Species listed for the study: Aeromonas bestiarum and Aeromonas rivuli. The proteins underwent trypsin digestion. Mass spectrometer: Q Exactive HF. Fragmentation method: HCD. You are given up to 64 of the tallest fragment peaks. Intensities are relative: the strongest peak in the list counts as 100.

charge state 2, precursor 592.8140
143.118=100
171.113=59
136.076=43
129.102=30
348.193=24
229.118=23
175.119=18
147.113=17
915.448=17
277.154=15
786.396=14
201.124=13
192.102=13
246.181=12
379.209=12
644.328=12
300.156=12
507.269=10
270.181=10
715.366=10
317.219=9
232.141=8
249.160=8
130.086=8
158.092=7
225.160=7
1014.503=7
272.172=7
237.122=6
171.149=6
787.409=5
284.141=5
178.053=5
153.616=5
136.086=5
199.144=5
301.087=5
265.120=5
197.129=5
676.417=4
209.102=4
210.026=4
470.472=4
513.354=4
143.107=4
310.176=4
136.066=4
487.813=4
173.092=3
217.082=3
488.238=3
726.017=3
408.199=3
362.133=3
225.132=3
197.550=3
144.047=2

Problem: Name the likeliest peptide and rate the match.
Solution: AVVEAAHQFGR, 0.99

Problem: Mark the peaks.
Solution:
* 175.119 = y1
* 232.141 = y2
* 379.209 = y3
* 507.269 = y4
* 644.328 = y5
* 715.366 = y6
* 786.396 = y7
* 915.448 = y8
* 1014.503 = y9
* 171.113 = b2
* 270.181 = b3
* 158.092 = y1-17
* 143.118 = a2
* 171.149 = int VV-28
* 199.144 = int VV
* 201.124 = int VE-28
* 209.102 = int AH
* 229.118 = int VE
* 300.156 = int VEA
* 408.199 = int AAHQ

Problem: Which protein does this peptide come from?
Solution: NAD(P) transhydrogenase subunit alpha (pntA, A0A6S4TW70, Aeromonas caviae), residues 139 to 149 (not unique: other genes encoding it, 2).

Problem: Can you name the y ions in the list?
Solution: y1, y2, y3, y4, y5, y6, y7, y8 and y9.

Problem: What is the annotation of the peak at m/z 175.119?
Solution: It is y1 at m/z 175.119: the last residue (R), charge 1+.